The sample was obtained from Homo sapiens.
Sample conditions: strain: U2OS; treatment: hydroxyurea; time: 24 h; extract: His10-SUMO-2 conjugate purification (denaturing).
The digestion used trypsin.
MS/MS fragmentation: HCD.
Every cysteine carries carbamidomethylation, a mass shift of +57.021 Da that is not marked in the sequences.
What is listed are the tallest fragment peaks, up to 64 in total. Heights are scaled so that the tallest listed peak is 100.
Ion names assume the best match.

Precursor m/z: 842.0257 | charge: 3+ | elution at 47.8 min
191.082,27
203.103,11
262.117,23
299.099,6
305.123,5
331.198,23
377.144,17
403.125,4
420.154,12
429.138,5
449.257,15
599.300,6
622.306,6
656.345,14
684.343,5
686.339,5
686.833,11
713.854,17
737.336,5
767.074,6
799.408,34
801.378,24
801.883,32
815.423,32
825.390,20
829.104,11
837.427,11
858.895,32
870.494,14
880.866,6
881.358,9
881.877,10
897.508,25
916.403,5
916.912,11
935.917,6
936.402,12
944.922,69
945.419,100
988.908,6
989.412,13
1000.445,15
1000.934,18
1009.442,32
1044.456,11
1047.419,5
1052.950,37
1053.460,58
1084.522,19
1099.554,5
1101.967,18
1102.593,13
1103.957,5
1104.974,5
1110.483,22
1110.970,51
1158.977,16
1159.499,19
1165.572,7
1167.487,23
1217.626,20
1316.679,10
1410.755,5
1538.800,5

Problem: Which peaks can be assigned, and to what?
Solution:
m/z 897.51: y6
m/z 449.26: y6^2
m/z 686.34: y10^2
m/z 801.38: y12^2 +TE
m/z 858.90: y13^2 +D
m/z 916.40: y14^2 +D
m/z 944.92: y15^2 +G
m/z 1009.44: y16^2 +E
m/z 1052.95: y17^2 +S
m/z 1110.48: y18^2 +D
m/z 1167.49: y19^2 +N
m/z 191.08: b1 +(carb)-F
m/z 305.12: b2 +N
m/z 420.15: b3 +D
m/z 935.92: y15-H2O^2
m/z 936.40: y15-NH3^2
m/z 1000.45: y16-H2O^2
m/z 1000.93: y16-NH3^2
m/z 1044.46: y17-NH3^2
m/z 1101.97: y18-NH3^2
m/z 1158.98: y19-NH3^2
m/z 403.13: b3-NH3
m/z 801.88: y12^2 M+1
m/z 916.91: y14^2 M+1
m/z 945.42: y15^2 M+1
m/z 1053.46: y17^2 M+1

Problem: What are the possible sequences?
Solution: (carb)-FNDSEGDDTEETEDYRQFRK
Chance of being right: 0.99
Not ruled out: -

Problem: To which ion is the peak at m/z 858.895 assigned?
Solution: Peak at m/z 858.895, assigned y13^2: the last 13 residues (DTEETEDYRQFRK), charge 2+.

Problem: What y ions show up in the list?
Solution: y6, y10, y12, y13, y14, y15, y16, y17, y18 and y19.